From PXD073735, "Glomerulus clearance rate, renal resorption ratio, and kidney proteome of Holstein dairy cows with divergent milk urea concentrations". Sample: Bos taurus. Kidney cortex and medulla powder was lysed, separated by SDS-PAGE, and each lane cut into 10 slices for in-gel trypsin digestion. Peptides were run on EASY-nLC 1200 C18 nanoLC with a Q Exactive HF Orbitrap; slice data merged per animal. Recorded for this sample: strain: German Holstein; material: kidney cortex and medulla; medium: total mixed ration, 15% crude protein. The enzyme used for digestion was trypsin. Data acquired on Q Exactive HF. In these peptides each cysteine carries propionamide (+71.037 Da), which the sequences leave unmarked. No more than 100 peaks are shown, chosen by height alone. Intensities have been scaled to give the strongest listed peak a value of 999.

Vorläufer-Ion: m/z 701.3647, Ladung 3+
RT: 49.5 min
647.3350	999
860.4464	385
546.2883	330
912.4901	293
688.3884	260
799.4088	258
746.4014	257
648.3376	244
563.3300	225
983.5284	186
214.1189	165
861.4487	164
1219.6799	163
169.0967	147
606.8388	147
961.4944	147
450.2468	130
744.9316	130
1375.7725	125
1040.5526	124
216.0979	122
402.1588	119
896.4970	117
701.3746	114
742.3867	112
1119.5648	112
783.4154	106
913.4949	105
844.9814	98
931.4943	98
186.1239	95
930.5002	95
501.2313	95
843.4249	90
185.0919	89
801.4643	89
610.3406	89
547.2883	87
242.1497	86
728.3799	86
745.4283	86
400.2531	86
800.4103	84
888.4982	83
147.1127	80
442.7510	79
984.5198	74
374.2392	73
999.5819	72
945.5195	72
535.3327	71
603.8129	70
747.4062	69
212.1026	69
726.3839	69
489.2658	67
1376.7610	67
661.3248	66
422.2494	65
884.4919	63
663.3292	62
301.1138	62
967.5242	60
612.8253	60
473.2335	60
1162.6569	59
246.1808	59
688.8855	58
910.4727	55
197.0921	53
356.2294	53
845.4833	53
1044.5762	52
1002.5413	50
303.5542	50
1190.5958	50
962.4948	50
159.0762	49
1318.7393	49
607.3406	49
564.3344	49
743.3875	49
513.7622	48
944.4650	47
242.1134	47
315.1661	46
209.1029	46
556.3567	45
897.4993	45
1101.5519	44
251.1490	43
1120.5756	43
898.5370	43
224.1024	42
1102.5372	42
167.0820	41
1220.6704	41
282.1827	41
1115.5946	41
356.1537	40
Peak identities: none made
Putative IDs: no reliable match
Neutral mass: 2101.072 Da